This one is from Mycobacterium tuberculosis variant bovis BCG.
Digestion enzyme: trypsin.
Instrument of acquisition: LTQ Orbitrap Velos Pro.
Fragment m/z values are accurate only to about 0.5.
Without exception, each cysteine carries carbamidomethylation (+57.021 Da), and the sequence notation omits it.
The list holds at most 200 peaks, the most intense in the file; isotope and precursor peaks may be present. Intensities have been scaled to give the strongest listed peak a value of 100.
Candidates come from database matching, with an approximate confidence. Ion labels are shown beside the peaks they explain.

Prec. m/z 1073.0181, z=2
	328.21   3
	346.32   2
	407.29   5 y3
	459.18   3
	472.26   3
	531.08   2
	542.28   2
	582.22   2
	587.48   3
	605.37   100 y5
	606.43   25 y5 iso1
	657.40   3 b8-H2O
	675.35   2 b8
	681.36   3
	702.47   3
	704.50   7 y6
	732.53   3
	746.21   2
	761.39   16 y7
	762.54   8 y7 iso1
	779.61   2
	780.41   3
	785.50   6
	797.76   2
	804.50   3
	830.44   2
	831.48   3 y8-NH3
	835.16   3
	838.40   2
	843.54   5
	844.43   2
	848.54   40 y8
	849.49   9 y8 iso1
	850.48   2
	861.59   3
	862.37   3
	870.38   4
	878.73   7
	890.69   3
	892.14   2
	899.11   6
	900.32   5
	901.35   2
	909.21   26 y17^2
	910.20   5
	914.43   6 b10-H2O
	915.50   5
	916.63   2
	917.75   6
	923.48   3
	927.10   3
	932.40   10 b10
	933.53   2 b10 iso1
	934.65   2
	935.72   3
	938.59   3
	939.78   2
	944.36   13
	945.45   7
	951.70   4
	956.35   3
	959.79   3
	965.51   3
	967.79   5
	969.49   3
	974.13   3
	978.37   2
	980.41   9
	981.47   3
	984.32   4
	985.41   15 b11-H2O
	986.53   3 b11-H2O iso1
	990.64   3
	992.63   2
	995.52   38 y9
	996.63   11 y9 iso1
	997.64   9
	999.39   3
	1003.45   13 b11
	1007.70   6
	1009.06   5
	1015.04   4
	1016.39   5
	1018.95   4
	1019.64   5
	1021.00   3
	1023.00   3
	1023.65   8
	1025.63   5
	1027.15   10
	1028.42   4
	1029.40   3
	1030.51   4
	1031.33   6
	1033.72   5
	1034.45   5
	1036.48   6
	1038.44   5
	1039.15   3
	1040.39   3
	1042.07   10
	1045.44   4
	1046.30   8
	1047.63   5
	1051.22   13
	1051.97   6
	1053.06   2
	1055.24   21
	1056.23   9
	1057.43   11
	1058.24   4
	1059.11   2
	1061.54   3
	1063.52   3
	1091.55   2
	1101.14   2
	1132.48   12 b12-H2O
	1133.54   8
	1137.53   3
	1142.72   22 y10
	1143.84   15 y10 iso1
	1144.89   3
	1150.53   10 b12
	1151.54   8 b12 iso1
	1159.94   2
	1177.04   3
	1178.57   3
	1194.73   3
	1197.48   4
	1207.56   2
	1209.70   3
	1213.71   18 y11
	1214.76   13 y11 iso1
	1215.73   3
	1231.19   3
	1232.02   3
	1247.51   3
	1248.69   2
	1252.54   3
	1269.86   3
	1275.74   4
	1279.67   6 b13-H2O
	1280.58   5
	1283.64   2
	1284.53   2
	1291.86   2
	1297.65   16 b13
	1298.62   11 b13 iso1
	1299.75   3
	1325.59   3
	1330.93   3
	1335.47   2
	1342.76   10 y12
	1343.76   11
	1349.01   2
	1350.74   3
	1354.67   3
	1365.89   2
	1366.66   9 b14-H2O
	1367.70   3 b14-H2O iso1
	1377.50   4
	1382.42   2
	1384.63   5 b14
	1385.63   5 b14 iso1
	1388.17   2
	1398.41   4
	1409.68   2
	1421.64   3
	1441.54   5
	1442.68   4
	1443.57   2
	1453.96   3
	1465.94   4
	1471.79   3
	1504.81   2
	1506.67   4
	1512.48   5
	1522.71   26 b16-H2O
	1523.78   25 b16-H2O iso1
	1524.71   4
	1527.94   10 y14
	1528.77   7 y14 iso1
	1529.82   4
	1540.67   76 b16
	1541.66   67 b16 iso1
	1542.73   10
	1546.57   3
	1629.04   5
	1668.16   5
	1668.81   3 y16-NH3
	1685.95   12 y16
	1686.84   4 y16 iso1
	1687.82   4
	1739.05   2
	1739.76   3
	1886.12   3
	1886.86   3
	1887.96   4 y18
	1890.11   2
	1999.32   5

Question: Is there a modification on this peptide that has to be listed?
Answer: Nope.

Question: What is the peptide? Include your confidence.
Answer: DAAAMGTGQEAFFSGVPTFIK
Probability: 99%

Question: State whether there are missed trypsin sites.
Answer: Count: 0.

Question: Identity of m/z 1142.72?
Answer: m/z 1142.72: y10, the last 10 residues (FFSGVPTFIK), charge 1+.